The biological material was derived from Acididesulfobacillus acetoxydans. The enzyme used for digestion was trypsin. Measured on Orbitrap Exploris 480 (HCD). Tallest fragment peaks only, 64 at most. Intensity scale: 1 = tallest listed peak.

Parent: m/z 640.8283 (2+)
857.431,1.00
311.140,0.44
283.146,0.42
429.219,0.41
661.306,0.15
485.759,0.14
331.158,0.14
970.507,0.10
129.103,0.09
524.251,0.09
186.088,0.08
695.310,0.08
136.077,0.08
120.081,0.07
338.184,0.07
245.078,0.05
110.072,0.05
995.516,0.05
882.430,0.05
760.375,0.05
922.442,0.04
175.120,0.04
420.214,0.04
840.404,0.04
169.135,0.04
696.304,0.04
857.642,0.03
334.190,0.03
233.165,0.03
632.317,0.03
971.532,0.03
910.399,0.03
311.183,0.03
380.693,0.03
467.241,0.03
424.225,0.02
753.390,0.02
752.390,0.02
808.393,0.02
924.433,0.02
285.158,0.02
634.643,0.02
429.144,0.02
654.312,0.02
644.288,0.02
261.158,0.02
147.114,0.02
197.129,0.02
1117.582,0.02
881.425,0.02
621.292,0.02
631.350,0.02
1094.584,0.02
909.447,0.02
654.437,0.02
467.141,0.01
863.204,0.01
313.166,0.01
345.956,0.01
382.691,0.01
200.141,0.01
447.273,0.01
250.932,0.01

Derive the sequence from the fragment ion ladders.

For precursor m/z 640.8283 and charge 2+: neutral mass 1279.642 Da.

y ladder, starting at 19.018 for water plus a proton, read from the C-terminus:
y1 175.120: +156.102 = R
y2 338.184: +163.064 = Y
y 524.251: +186.067 = tentatively W, or A + D, or E + G, order unknown
y 661.306: +137.055 = H
y 760.375: +99.069 = V
y 857.431: +97.056 = P
y 970.507: +113.076 = L/I
y 1117.582: +147.075 = F
Step from the final y ion to the whole peptide (MH+): 163.07 = Y

b series, read from the N-terminus, starting from a proton (1.007):
b2 311.140: +310.133 = tentatively F + Y, order unknown
b3 424.225: +113.085 = L/I

Combined: YFLPVH<gap 186.067>YR. These steps give only the mass of each gap. I and L are not distinguished.

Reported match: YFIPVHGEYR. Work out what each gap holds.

GE weighs 186.064, for the gap of 186.067.
Total: 1279.635 Da calculated, 1279.642 Da from the precursor.

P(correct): 99%
Peaks accounted for:
110.072: H immonium
120.081: F immonium
136.077: Y immonium
169.135: internal-PV-CO
175.120: y1
197.129: internal-PV
283.146: a2
311.140: b2
331.158: y5(2+)
334.190: internal-PVH
338.184: y2
380.693: y6(2+)
420.214: y7-H2O(2+)
424.225: b3
429.219: y7(2+)
447.273: internal-IPVH
485.759: y8(2+)
524.251: y4
632.317: parent-NH3(2+)
644.288: y5-NH3
661.306: y5
760.375: y6
840.404: y7-NH3
857.431: y7
970.507: y8
1117.582: y9